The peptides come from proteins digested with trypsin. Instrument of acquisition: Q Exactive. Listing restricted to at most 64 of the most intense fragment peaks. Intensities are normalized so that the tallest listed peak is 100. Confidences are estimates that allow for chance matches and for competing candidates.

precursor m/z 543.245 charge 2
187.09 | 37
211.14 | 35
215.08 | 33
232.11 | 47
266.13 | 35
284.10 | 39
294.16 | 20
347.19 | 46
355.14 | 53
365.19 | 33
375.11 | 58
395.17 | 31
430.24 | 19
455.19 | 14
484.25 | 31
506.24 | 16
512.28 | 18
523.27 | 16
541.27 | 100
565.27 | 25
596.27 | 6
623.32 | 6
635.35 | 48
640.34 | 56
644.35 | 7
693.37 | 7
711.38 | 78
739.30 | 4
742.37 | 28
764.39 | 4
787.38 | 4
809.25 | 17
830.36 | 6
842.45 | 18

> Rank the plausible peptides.
[+27.9949]-WC[+57.0215]AVGHAEK (prob. 90%)

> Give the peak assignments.
ion	m/z
a1	187.09
b1	215.08
int GHA	266.13
int VGH	294.16
y3	347.19
int AVGH	365.19
b2	375.11
int GHAE	395.17
y4	484.25
y5-H2O	523.27
y5	541.27
y6-NH3	623.32
y6	640.34
y7-H2O	693.37
y7	711.38
b6	739.30